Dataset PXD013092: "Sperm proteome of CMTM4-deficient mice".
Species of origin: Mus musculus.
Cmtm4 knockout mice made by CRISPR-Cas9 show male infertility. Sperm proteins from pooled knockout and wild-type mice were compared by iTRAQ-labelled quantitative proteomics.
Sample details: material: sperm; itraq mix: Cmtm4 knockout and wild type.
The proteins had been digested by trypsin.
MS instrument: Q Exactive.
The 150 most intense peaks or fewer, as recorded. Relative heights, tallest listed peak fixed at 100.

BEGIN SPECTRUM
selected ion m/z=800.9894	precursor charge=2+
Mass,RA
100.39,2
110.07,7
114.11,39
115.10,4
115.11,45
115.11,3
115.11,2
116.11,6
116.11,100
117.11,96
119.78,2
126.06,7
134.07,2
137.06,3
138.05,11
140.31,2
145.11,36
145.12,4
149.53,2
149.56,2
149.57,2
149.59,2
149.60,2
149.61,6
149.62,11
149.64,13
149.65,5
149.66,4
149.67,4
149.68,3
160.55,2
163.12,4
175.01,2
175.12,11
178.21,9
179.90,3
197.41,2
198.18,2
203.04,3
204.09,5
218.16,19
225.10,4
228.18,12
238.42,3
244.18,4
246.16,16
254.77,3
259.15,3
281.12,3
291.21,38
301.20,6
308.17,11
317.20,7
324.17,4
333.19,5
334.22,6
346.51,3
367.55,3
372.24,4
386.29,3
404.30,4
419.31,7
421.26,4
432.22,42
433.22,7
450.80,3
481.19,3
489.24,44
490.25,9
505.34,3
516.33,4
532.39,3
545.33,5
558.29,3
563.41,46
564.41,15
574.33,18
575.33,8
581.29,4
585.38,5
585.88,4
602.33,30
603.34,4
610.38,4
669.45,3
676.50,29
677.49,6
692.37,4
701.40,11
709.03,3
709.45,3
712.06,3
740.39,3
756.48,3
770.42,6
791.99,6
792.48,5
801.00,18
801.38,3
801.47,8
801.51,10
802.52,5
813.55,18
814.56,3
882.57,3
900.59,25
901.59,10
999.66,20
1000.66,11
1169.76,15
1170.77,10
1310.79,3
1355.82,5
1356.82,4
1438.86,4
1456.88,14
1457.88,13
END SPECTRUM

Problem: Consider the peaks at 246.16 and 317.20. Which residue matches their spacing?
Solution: Peak-to-peak difference 71.04; matches alanine (A), residue mass 71.04.

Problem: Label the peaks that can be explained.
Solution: 291.21 y(1), 563.41 y(2), 676.50 y(3), 813.55 y(4), 900.59 y(5), 450.80 y(5)++, 999.66 y(6), 1169.76 y(8), 585.38 y(8)++, 1355.82 y(10), 246.16 b(1), 317.20 b(2), 432.22 b(3), 489.24 b(4), 602.33 b(5), 701.40 b(6), 882.57 y(5)-H2O, 770.42 b(7)-H2O, 218.16 a(1), 574.33 a(5), 791.99 parent-H2O++, 225.10 internal SH, 324.17 internal VSH, 386.29 internal LK[iTRAQ4plex], 610.38 internal SHLK[iTRAQ4plex], 110.07 immonium H, 145.11 tag ion, 114.11 reporter ion, 115.10 reporter ion, 115.11 reporter ion, 115.11 reporter ion, 115.11 reporter ion, 116.11 reporter ion, 116.11 reporter ion, 117.11 reporter ion, 433.22 b(3) iso1, 490.25 b(4) iso1, 564.41 y(2) iso1, 575.33 a(5) iso1, 585.88 y(8)++ iso1, 603.34 b(5) iso1, 677.49 y(3) iso1, 792.48 parent-H2O++ iso1, 814.56 y(4) iso1, 901.59 y(5) iso1, 1000.66 y(6) iso1, 1170.77 y(8) iso1, 1356.82 y(10) iso1

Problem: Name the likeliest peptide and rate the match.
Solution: [iTRAQ4plex]-TADGIVSHLK[iTRAQ4plex]K[iTRAQ4plex]
Reliability: firm

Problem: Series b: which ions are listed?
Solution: b1, b2, b3, b4, b5 and b6.

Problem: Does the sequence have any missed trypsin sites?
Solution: Missed sites: 1, after K10.

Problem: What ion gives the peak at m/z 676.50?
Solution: The ion observed at m/z 676.50 is y(3). It represents the last 3 residues (LKK), charge 1+.